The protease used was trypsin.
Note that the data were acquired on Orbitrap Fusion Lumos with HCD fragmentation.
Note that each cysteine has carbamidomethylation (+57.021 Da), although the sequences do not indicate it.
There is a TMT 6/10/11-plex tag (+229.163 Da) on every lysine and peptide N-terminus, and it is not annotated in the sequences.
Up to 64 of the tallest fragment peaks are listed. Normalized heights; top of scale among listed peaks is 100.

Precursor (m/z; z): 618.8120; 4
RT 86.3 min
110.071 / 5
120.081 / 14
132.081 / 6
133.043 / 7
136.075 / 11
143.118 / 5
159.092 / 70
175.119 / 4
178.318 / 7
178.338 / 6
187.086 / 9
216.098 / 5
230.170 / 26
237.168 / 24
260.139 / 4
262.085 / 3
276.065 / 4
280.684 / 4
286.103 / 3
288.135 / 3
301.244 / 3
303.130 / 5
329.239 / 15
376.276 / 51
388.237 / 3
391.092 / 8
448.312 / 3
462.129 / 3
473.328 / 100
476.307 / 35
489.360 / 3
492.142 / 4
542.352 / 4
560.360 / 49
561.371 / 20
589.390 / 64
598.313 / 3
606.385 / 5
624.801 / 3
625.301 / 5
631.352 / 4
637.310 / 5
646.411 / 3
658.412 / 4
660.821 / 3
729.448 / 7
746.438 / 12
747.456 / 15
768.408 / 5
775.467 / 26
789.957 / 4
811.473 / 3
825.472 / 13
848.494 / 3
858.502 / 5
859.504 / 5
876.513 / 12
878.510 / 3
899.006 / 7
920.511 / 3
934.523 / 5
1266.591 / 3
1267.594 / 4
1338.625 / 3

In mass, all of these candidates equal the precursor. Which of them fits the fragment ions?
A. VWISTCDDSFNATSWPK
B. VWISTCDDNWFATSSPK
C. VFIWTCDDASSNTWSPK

(C)

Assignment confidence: confident, 99%
Explained peaks: imm F 120.081, imm C(cam) 133.043, imm W 159.092, int(NT) 216.098, cleaved tag 230.170, y(2)^2+ 237.168, int(WT-CO) 260.139, int(TC) 262.085, int(CD) 276.065, y(3)^2+ 280.684, int(WT) 288.135, a(1) 301.244, int(SNT) 303.130, b(1) 329.239, y(1) 376.276, int(CDD) 391.092, a(2) 448.312, int(CDDA) 462.129, y(2) 473.328, b(2) 476.307, int(TCDD) 492.142, y(3)-H2O 542.352, y(3) 560.360, b(3) 589.390, y(4) 746.438, b(4) 775.467, b(5)-H2O 858.502, b(5)-H2O 13C 859.504, b(5) 876.513, b(8) 1266.591, b(8) 13C 1267.594